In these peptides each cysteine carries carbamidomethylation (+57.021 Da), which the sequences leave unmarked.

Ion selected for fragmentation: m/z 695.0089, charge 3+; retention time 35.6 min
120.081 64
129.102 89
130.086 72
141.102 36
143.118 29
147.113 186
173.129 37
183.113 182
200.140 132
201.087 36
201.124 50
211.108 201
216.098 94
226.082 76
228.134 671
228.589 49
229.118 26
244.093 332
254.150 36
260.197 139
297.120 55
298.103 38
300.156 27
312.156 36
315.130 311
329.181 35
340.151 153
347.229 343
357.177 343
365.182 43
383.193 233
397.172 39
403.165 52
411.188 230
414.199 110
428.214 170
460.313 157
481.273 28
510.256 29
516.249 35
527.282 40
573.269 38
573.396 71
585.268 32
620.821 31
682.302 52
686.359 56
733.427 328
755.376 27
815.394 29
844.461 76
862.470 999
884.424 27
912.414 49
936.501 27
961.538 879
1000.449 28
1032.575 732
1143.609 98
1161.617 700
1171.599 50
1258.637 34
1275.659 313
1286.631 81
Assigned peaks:
ion	m/z
y1	147.11
y2	260.20
y8	936.50
b2	201.12
b8	1000.45
b11^2	682.30
b15^2	912.41
y1-H2O	129.10
y1-NH3	130.09
b2-H2O	183.11
a2	173.13
immonium F	120.08
Best candidate: LSDFDREHFSEVFVDLK (fairly high)
PTMs: none; Formula: C95H139N23O30; Monoisotopic mass: 2082.0058 Da; Mass error: -0.5 ppm; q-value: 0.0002; Protein match: 5'-3' exoribonuclease 1 (XRN1, Q8IZH2); Observed mass: 2082.005 Da
Looks chimeric with: INEAVECLLSLK (2+, m/z 694.88): b2 228.13, y3 347.23, b3 357.18, b4 428.21, y4 460.31, b5 527.28, y5 573.40, y6 733.43, y7 862.47, y8 961.54, y9 1032.58, y10 1161.62, y11 1275.66

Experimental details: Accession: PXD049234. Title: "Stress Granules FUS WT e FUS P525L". The sample originates from Homo sapiens. Sample conditions: material: stress granule immunoprecipitate; genotype: FUS wild type; treatment: anti-GFP pull-down (GFP-G3BP1); stress: sodium arsenite 0.5 mM. Digestion was done with trypsin. The mass spectrometer used was Orbitrap Exploris 480, with HCD as the fragmentation method.